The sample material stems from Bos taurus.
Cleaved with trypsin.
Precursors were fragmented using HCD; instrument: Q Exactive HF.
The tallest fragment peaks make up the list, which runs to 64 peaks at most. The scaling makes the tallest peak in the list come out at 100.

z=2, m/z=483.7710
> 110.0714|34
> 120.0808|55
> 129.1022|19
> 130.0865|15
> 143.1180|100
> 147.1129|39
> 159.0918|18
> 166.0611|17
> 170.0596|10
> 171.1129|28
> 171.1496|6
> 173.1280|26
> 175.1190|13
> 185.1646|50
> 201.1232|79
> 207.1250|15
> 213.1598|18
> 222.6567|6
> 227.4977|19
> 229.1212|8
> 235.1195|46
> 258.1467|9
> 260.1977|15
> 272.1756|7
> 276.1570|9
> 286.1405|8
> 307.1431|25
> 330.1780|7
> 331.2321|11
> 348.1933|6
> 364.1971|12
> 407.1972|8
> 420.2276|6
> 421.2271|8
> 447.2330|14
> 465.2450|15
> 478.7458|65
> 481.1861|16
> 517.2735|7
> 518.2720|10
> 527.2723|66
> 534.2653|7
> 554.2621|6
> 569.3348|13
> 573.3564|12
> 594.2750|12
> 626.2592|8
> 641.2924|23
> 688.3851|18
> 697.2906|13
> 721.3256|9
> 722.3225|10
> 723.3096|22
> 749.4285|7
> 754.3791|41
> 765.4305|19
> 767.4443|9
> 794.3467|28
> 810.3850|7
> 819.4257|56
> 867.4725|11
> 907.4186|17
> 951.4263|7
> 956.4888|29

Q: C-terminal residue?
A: K = lysine.

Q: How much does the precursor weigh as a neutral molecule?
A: A neutral mass of 965.527 Da follows from (m/z − 1.00728) × 2.

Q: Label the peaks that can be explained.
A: 147.1129 [y1 +K], 276.1570 [y2 +E], 407.1972 [y3 +M], 554.2621 [y4 +F], 641.2924 [y5 +S], 754.3791 [y6 +L], 867.4725 [y7 +L], 213.1598 [b2 +VL], 129.1022 [y1-H2O], 130.0865 [y1-NH3], 258.1467 [y2-H2O], 185.1646 [a2], 348.1933 [int LSF], 120.0808 [imm F]

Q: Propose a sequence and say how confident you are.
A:
#1 VLLSFMEK (99%)
Further peaks fit a co-eluting peptide: AVDIPHMDIEALK/3 at m/z 484.59, with 171.1129 [b2], 260.1977 [y2], 286.1405 [b3], 331.2321 [y3], 573.3564 [y5], 688.3851 [y6], 819.4257 [y7], 956.4888 [y8]